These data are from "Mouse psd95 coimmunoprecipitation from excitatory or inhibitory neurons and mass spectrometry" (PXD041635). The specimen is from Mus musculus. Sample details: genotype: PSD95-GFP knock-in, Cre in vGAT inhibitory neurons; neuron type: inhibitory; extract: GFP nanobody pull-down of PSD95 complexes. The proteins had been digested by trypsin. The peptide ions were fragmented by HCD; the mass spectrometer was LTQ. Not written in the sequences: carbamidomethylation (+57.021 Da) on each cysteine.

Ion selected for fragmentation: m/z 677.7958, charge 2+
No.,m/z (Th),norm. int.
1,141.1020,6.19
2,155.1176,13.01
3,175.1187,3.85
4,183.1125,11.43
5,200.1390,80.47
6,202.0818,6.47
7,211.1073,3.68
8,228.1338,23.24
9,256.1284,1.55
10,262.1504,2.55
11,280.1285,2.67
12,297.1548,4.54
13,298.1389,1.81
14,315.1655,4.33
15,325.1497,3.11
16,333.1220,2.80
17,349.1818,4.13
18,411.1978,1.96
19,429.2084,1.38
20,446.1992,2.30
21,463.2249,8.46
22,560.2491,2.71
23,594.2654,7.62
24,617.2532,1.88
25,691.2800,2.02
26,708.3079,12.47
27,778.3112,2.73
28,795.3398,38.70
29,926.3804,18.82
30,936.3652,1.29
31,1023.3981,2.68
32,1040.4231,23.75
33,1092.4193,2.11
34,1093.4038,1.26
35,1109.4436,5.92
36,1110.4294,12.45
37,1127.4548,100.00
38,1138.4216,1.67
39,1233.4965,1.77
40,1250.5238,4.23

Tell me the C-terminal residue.
Residue: arginine (R).

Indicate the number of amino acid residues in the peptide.
Number of residues: 12.

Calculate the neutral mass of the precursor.
That works out to 1353.577 Da: (m/z − 1.00728) × 2.

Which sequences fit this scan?
NISNMSNMNSSR
Reliability: 0.99

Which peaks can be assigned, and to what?
175.1187 y_1 | 200.1390 a_2 | 202.0818 int. SN | 211.1073 b_2-NH3 | 228.1338 b_2 | 262.1504 y_2 | 297.1548 b_3-H2O | 298.1389 b_3-NH3 | 315.1655 b_3 | 333.1220 int. SNM | 349.1818 y_3 | 411.1978 b_4-H2O | 429.2084 b_4 | 446.1992 y_4-NH3 | 463.2249 y_4 | 560.2491 b_5 | 594.2654 y_5 | 691.2800 y_6-NH3 | 708.3079 y_6 | 778.3112 y_7-NH3 | 795.3398 y_7 | 926.3804 y_8 | 1023.3981 y_9-NH3 | 1040.4231 y_9 | 1109.4436 y_10-H2O | 1110.4294 y_10-NH3 | 1127.4548 y_10

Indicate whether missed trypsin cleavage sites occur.
Count: 0.

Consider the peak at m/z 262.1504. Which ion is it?
The signal at m/z 262.1504 is annotated y_2: the last 2 residues (SR), charge 1+.